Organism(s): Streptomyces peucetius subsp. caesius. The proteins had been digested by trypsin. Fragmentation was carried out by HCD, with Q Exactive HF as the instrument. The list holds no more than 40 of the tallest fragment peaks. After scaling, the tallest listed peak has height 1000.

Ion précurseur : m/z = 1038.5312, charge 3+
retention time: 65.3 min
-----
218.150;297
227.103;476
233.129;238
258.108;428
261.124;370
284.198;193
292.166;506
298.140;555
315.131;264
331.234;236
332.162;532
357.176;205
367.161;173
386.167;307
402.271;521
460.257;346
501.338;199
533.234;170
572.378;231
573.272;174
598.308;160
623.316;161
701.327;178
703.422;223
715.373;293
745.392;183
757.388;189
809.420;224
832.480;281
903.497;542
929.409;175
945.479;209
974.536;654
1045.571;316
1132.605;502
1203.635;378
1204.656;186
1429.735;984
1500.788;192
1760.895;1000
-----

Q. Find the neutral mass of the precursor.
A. Using (m/z − 1.00728) × 3, the mass is 3112.572 Da.

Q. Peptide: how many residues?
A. 30 residues long.

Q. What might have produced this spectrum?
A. IVAGEQFMSVYKPYAPEASAAAEMAVALAK, 99%

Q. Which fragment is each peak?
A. 218.150 is y2, 331.234 is y3, 402.271 is y4, 501.338 is y5, 572.378 is y6, 703.422 is y7, 903.497 is y9, 974.536 is y10, 1045.571 is y11, 1132.605 is y12, 1203.635 is y13, 1429.735 is y15, 715.373 is y15^2+, 1500.788 is y16, 1760.895 is y18, 284.198 is b3, 745.392 is b7, 227.103 is int PE, 233.129 is int PY-28, 258.108 is int EQ, 261.124 is int PY, 292.166 is int YK, 298.140 is int APE, 315.131 is int GEQ, 332.162 is int PYA, 357.176 is int VAGE, 386.167 is int AGEQ, 460.257 is int KPYA

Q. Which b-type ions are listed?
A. b3 and b7.